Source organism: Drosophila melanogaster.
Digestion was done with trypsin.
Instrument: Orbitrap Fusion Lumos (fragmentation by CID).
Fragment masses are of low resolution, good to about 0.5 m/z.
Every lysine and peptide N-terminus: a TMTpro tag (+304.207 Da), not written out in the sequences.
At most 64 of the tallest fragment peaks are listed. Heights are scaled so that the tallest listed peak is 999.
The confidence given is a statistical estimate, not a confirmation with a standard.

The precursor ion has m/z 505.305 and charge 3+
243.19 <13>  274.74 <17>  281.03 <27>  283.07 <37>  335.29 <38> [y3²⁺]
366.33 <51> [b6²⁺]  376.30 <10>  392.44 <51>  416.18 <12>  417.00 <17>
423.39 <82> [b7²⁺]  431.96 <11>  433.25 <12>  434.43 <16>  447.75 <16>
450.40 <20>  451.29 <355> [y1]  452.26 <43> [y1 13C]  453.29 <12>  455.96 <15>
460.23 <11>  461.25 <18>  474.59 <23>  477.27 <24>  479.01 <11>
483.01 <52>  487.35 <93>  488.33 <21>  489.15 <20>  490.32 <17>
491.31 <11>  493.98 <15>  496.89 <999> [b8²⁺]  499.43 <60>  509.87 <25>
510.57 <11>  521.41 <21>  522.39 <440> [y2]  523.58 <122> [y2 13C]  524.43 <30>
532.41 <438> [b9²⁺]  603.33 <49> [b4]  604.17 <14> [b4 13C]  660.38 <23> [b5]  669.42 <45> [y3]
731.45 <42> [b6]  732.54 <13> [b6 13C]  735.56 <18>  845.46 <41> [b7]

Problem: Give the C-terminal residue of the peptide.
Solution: That is lysine (K).

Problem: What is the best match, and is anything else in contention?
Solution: GAGIGANFAK
Posterior probability: 99%

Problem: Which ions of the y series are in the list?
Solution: y1, y2 and y3.

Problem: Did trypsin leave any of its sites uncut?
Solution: Count: 0.

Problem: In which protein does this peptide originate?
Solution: Large ribosomal subunit protein eL13 (RpL13, P41126), residues 82 to 91.

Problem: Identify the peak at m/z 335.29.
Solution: What appears at m/z 335.29 is y3²⁺, namely the last 3 residues (FAK), charge 2+.